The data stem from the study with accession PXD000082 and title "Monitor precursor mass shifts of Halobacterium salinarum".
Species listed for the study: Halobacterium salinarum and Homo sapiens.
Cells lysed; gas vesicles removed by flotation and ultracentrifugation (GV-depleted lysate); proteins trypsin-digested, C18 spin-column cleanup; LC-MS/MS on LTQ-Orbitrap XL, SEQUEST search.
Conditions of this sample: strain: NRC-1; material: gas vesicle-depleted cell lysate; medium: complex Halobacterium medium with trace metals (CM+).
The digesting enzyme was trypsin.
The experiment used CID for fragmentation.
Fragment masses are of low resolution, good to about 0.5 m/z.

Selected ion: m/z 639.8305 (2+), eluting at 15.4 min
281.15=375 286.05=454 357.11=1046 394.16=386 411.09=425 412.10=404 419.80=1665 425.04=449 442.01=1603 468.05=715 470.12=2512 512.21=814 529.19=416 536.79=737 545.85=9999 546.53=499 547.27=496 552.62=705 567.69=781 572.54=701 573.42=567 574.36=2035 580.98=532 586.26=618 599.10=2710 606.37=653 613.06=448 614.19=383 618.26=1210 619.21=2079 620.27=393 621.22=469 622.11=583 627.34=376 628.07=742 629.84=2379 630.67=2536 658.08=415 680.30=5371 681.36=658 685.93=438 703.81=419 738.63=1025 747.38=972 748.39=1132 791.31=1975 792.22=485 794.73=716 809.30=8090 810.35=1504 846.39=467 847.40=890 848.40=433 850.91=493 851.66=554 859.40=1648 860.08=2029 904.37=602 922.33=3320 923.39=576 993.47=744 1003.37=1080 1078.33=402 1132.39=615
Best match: MGPAIEPAHVEK
Certainty: almost certain, 99%
Could also be: none close
Modified residues: none; Formula: C56H91N15O17S; Calculated mass: 1277.6438 Da; Error: +2.1 ppm; Explained intensity: 57%; Bonds covered: 9 of 11; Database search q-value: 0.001; Protein match: Aldehyde dehydrogenase (aldY2, Q9HRB5); Location: 320-331; Organism: Halobacterium salinarum; Measured neutral mass: 1277.646 Da; Cleavage: one end was not made by the enzyme; Stretches of unproven order: P7-A8, H9-V10
Annotation: 286.05 b3; 357.11 b4 or y3-H2O; 470.12 b5; 512.21 y4; 545.85 y10^2; 574.36 y11^2; 599.10 b6; 630.67 precursor-H2O^2; 680.30 y6; 681.36 y6 iso1; 791.31 y7-H2O; 809.30 y7; 810.35 y7 iso1; 922.33 y8; 923.39 y8 iso1; 993.47 y9; 1003.37 b10; 1132.39 b11